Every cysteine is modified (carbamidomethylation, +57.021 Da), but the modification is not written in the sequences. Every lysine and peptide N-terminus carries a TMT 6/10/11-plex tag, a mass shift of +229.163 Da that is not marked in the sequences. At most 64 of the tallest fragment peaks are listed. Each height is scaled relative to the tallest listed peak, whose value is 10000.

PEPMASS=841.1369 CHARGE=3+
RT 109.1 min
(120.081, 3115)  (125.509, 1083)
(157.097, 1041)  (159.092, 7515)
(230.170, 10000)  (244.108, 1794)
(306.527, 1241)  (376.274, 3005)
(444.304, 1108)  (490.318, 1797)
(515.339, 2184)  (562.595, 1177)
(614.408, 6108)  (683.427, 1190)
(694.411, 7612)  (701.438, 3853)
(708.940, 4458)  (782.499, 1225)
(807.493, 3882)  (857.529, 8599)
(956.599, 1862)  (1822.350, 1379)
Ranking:
* LTAVSVGVQGSGWGWLGFNK - 99%
Modifications: only the fixed ones
Calculated mass: 2520.3895 Da
Intensity explained: 88%
Cleavages seen: 10 of 19
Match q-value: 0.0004
Protein's organism: Mus musculus
Precursor neutral mass: 2520.389 Da
Order not shown by the fragments: L1-T2, V6-G7, Q9-W15, G17-F18
What each peak is:
| m/z | ion |
|---|---|
| 120.081 | imm(F) |
| 157.097 | int(VG) |
| 159.092 | imm(W) |
| 230.170 | whole tag |
| 244.108 | int(GW) |
| 376.274 | y1 |
| 444.304 | b2 |
| 490.318 | y2 |
| 515.339 | b3 |
| 614.408 | b4 |
| 683.427 | b5-H2O |
| 694.411 | y4 |
| 701.438 | b5 |
| 782.499 | b6-H2O |
| 807.493 | y5 |
| 857.529 | b7 |
| 956.599 | b8 |

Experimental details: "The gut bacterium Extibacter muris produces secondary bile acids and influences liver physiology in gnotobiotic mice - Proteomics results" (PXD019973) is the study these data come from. The origin of the sample is Mus musculus. Proteins were subjected to digestion with trypsin. Acquired on Q Exactive HF.